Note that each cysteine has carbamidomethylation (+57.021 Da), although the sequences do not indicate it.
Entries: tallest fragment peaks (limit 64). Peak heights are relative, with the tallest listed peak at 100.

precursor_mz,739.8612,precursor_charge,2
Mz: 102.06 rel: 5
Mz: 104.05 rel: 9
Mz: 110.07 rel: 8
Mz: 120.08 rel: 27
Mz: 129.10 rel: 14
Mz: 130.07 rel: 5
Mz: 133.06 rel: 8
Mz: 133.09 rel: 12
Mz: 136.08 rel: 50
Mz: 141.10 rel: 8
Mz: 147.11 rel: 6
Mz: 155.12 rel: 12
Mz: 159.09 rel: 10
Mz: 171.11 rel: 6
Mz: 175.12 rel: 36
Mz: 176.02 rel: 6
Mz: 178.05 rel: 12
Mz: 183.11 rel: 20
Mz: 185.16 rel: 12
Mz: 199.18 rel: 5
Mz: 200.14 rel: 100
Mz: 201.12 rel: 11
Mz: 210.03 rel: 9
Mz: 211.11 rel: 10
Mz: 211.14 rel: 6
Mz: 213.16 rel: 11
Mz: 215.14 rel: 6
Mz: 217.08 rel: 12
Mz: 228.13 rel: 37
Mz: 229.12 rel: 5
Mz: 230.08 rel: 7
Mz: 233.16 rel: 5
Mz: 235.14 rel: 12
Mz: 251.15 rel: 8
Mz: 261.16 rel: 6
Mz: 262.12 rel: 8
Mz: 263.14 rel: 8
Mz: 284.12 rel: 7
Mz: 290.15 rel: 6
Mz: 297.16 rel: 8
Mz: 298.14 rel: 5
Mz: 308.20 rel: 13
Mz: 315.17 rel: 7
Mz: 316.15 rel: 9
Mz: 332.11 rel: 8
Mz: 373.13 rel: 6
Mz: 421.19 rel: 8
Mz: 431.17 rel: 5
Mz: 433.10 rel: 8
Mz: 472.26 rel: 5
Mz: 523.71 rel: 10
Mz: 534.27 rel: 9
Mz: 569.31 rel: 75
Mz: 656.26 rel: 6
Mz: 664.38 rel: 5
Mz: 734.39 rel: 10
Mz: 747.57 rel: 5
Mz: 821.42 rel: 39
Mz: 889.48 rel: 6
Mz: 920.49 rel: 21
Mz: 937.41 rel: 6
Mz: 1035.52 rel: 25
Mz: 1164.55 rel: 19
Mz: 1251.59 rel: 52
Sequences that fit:
1) NLSEDVSSLLMDR [99%]
Modified residues: none; Formula: C60H103N17O24S; Explained intensity: 50%; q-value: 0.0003; Precursor neutral mass: 1477.708 Da
What each peak is:
imm(E) 102.06
imm(M) 104.05
y1 175.12
LS-H2O internal 183.11
a2 200.14
LS internal 201.12
b2-NH3 211.11
SE internal 217.08
b2 228.13
y2 290.15
b3-H2O 297.16
b3-NH3 298.14
b3 315.17
SED internal 332.11
y3 421.19
y4 534.27
y6 734.39
y7 821.42
y8 920.49
y9 1035.52
y10 1164.55
y11 1251.59

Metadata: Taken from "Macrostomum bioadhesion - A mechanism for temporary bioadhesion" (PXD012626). The sample is from Macrostomum lignano. Sample details: strain: DV1; material: tail tissue; extract: deglycosylated. Peptides were produced with trypsin as the protease. Instrument and fragmentation method: Q Exactive, HCD.